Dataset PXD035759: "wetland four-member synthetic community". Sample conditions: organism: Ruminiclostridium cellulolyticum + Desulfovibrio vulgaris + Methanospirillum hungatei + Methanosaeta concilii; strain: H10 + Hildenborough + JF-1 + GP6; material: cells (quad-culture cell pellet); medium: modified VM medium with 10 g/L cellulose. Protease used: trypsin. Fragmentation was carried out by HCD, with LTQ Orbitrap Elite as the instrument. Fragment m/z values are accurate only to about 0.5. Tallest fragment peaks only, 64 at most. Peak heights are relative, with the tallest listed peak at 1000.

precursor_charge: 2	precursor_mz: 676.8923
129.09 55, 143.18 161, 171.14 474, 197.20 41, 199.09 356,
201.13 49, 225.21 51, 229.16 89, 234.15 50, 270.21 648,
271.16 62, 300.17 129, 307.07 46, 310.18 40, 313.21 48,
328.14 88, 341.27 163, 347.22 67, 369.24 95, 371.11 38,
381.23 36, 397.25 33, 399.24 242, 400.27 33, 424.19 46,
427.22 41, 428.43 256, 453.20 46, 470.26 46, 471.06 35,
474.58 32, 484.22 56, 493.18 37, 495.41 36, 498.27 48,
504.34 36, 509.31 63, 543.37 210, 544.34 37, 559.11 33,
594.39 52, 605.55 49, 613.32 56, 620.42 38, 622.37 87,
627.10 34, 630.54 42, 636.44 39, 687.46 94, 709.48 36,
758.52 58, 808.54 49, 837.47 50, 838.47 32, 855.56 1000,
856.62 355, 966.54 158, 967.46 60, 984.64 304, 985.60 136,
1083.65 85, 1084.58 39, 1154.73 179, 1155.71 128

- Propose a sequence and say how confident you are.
  VVAVEPAGSPVLSK
Probability correct: 99%
Other contenders: none

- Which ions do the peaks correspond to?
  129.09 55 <y1-H2O>, 143.18 161 <unassigned>, 171.14 474 <a2>, 197.20 41 <unassigned>, 199.09 356 <b2>,
201.13 49 <unassigned>, 225.21 51 <unassigned>, 229.16 89 <unassigned>, 234.15 50 <y2>, 270.21 648 <b3>,
271.16 62 <unassigned>, 300.17 129 <unassigned>, 307.07 46 <unassigned>, 310.18 40 <unassigned>, 313.21 48 <unassigned>,
328.14 88 <unassigned>, 341.27 163 <a4>, 347.22 67 <y3>, 369.24 95 <b4>, 371.11 38 <unassigned>,
381.23 36 <unassigned>, 397.25 33 <unassigned>, 399.24 242 <unassigned>, 400.27 33 <unassigned>, 424.19 46 <unassigned>,
427.22 41 <unassigned>, 428.43 256 <y9++>, 453.20 46 <unassigned>, 470.26 46 <a5>, 471.06 35 <unassigned>,
474.58 32 <unassigned>, 484.22 56 <unassigned>, 493.18 37 <unassigned>, 495.41 36 <unassigned>, 498.27 48 <b5>,
504.34 36 <unassigned>, 509.31 63 <unassigned>, 543.37 210 <y5>, 544.34 37 <y5 isotope>, 559.11 33 <unassigned>,
594.39 52 <unassigned>, 605.55 49 <unassigned>, 613.32 56 <y6-NH3>, 620.42 38 <unassigned>, 622.37 87 <unassigned>,
627.10 34 <unassigned>, 630.54 42 <y6>, 636.44 39 <unassigned>, 687.46 94 <y7>, 709.48 36 <unassigned>,
758.52 58 <y8>, 808.54 49 <unassigned>, 837.47 50 <y9-H2O>, 838.47 32 <unassigned>, 855.56 1000 <y9>,
856.62 355 <y9 isotope>, 966.54 158 <y10-H2O>, 967.46 60 <unassigned>, 984.64 304 <y10>, 985.60 136 <y10 isotope>,
1083.65 85 <y11>, 1084.58 39 <y11 isotope>, 1154.73 179 <y12>, 1155.71 128 <y12 isotope>

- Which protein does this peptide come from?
  Cysteine synthase (Ccel_3186, B8I0F0, Ruminiclostridium cellulolyticum), residues 202 to 215.

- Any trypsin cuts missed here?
  None were missed.

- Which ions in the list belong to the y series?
  y2, y3, y5, y6, y7, y8, y9, y10, y11 and y12.